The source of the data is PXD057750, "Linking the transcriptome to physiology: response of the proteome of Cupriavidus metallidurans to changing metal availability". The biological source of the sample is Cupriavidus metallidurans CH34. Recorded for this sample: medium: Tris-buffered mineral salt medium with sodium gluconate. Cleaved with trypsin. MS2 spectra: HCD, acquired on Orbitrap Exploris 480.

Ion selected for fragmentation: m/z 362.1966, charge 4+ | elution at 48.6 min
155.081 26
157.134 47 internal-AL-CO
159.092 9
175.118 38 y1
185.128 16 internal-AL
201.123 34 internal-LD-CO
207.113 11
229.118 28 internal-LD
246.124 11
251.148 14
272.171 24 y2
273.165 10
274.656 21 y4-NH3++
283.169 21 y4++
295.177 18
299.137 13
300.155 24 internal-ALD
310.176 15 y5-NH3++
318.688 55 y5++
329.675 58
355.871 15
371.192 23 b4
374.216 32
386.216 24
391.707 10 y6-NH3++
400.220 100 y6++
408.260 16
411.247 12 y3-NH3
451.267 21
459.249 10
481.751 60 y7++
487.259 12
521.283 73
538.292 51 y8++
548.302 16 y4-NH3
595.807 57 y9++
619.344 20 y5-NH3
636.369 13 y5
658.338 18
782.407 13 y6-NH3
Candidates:
1. AALDLYYAHRPR, 99%
Modified residues: none
Formula: C66H100N20O17
Calculated mass: 1444.7575 Da
Intensity explained: 64%
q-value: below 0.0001
Protein: Linear primary-alkylsulfatase (Rmet_2149, Q1LLE8)
Position in protein: 148-159
Measured neutral mass: 1444.757 Da
Residues whose order the peaks leave open: A1-L3, H9-R10